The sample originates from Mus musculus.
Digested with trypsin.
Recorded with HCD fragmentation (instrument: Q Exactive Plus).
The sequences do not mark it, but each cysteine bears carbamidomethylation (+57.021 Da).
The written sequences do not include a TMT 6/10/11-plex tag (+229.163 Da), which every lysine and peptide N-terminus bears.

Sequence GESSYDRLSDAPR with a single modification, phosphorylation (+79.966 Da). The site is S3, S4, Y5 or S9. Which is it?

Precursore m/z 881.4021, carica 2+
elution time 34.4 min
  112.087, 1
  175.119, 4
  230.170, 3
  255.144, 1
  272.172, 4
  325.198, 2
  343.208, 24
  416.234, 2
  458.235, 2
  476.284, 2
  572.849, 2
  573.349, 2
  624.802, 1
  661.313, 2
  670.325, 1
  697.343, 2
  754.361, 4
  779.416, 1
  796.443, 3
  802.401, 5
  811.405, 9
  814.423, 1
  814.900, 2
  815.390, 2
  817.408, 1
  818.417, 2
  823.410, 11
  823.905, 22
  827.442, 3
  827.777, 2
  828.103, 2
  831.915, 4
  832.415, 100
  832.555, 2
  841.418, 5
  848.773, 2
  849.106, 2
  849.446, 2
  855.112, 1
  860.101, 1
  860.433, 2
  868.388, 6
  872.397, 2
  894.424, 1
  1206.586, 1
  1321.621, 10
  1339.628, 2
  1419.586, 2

The modification lies on S9, hence GESSYDRLS(+79.97)DAPR. Ion(s) b6 at 868.388 and y7 at 894.424: match for S9, no match for Y5. Supporting ion data: b6 at 868.388 and y7 at 894.424. Fit: S9, not S4. With the modification on S9 there is a fit to b6 at 868.388 and y7 at 894.424; with it on S3 there is not.

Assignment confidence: confident
Fragment assignments: 175.119 -> y1, 272.172 -> y2, 343.208 -> y3, 458.235 -> y4, 894.424 -> y7, 416.234 -> b2, 868.388 -> b6, 1419.586 -> b10, 255.144 -> y2-NH3, 325.198 -> y3-H2O, 796.443 -> y7-H3PO4, 624.802 -> y11-H3PO4++, 1206.586 -> b9-H3PO4, 1321.621 -> b10-H3PO4, 661.313 -> b10-H3PO4++, 832.415 -> p-H3PO4++, 872.397 -> p-H2O++, 112.087 -> R-NH3 immonium, 230.170 -> cleaved tag